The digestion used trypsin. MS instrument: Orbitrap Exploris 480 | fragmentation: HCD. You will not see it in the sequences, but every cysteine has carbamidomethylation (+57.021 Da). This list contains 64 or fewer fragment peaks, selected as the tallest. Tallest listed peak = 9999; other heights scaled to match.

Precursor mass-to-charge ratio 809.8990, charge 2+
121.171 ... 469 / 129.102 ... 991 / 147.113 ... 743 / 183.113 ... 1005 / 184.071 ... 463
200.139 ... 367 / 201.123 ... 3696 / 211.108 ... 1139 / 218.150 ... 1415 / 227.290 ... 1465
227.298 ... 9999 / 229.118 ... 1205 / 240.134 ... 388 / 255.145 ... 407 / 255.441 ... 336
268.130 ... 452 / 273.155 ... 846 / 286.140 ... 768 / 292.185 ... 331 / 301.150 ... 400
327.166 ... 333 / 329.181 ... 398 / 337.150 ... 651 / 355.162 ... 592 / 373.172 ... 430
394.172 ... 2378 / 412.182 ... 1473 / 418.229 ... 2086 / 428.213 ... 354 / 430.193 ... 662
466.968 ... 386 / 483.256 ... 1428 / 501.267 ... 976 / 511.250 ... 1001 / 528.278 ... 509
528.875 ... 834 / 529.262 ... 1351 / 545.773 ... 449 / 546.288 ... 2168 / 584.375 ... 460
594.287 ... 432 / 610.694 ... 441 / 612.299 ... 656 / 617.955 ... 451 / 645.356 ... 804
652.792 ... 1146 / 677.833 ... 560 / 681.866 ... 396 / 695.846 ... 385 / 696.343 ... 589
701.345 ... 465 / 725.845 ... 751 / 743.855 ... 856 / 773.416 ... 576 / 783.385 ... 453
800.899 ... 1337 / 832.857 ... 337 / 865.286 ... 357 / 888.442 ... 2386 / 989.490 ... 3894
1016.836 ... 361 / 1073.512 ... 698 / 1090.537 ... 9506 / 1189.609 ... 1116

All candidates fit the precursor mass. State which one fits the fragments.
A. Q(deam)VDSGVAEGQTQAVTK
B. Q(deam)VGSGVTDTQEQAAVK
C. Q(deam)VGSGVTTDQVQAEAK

Answer: C

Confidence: 99%
Matched peaks: y10 at 1090.537, y9 at 989.490, a2 at 201.123, y8 at 888.442, y5 at 546.288, y4 at 418.229, b5-H2O at 412.182, y2 at 218.150, b6 at 529.262, p-H2O^2 at 800.899, b2 at 229.118, b2-H2O at 211.108, y11 at 1189.609, b6-H2O at 511.250, y1-H2O at 129.102, a6 at 501.267, y6 at 645.356, b3 at 286.140, y1 at 147.113, b11 at 1073.512, b5 at 430.193, b7-H2O at 612.299, b4-H2O at 355.162, y14^2+i at 696.343, y7 at 773.416, y5-H2O at 528.278, b3-H2O at 268.130, y10^2 at 545.773, b4 at 373.172, int. VGSG at 301.150, y3-H2O at 329.181, y14^2 at 695.846, y2-H2O at 200.139, int. VQAE at 428.213